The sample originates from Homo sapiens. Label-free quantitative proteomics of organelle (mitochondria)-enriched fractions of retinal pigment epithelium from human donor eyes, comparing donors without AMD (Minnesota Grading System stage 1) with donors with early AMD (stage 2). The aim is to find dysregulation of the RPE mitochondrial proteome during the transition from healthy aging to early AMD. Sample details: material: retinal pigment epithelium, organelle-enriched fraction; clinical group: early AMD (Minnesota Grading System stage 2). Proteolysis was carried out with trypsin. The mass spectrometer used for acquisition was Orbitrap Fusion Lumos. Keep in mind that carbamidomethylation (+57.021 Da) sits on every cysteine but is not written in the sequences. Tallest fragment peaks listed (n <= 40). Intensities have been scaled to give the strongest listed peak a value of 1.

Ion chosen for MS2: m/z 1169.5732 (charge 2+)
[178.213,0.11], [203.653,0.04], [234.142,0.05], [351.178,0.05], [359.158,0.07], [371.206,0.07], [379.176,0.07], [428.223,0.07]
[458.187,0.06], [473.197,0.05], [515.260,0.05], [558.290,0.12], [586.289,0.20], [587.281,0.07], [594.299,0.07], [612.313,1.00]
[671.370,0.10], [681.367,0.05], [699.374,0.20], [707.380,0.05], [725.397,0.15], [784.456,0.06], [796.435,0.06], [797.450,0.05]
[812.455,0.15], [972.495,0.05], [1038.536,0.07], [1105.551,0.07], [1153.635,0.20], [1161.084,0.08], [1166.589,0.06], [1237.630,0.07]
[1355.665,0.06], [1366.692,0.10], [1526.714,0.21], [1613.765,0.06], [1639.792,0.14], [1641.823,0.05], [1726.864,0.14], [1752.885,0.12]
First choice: KDDGGIIICEAQNQALPSGHSK
Posterior probability: 99%
Elemental formula: C97H160N30O35S
Calculated mass: 2337.1383 Da
Explained intensity: 82%
Protein match: Cell adhesion molecule 4 (CADM4, Q8NFZ8)
Residues: 191-212
Taxon: Homo sapiens
Neutral mass: 2337.132 Da
Residues whose order the peaks leave open: N13-Q14, S21-K22
Matched peaks:
- y2, 234.142
- b3, 359.158
- y3, 371.206
- internal PSGH, 379.176
- y4, 428.223
- b5, 473.197
- y5, 515.260
- a6, 558.290
- b6, 586.289
- y6-H2O, 594.299
- y6, 612.313
- b7-H2O, 681.367
- b7, 699.374
- y7-H2O, 707.380
- y7, 725.397
- a8, 784.456
- y8, 796.435
- b8, 812.455
- b9, 972.495
- y10, 1038.536
- y21(2+), 1105.551
- precursor-NH3(2+), 1161.084
- y11, 1166.589
- y12, 1237.630
- y13, 1366.692
- y14, 1526.714
- b15, 1613.765
- y15, 1639.792
- b16, 1726.864
- y16, 1752.885